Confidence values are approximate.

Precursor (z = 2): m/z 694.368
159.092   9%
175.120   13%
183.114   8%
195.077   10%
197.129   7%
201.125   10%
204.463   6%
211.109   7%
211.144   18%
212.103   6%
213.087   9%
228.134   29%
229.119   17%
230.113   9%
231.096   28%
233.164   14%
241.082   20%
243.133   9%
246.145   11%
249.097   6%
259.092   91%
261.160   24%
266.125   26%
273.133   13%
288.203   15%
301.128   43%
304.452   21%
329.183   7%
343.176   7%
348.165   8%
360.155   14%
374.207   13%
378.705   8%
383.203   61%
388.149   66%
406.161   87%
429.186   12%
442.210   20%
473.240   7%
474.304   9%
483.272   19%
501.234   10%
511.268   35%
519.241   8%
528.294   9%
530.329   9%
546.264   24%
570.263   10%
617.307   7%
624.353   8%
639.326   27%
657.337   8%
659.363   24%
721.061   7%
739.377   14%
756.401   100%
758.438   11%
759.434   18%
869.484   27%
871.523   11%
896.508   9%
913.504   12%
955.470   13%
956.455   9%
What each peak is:
| m/z | ion |
|---|---|
| 246.145 | y2 +QV |
| 383.203 | y3 +H |
| 546.264 | y4 +Y |
| 756.401 | y6 +PI |
| 378.705 | y6(2+) |
| 869.484 | y7 +I |
| 259.092 | b2 +EE |
| 406.161 | b3 +F |
| 519.241 | b4 +L |
| 228.134 | y2-H2O |
| 229.119 | y2-NH3 |
| 739.377 | y6-NH3 |
| 483.272 | y8-NH3(2+) |
| 241.082 | b2-H2O |
| 388.149 | b3-H2O |
| 501.234 | b4-H2O |
| 231.096 | a2 |
| 211.144 | int. IP |
| 233.164 | int. FL-CO |
| 261.160 | int. FL |
| 266.125 | int. HQ |
| 273.133 | int. YH-CO |
| 301.128 | int. YH |
| 374.207 | int. PIY |
| 429.186 | int. YHQ |
| 511.268 | int. PIYH |
| 639.326 | int. PIYHQ |
Rank 1: EEFLIPIYHQV (confidence 0.99)
Mods: none
Elemental formula: C67H98N14O18
Calculated mass: 1386.7184 Da
Explained intensity: 69%
Backbone bonds with an ion: 7 of 10
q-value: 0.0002
Precursor neutral mass: 1386.721 Da

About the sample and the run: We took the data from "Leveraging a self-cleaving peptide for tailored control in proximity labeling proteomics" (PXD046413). Organism(s): Homo sapiens. The sample: material: cells; extract: streptavidin pull-down of biotinylated proteins. The sample was digested using trypsin. Data acquired on Q Exactive HF. Note that fragments of known charge are reported as if singly charged.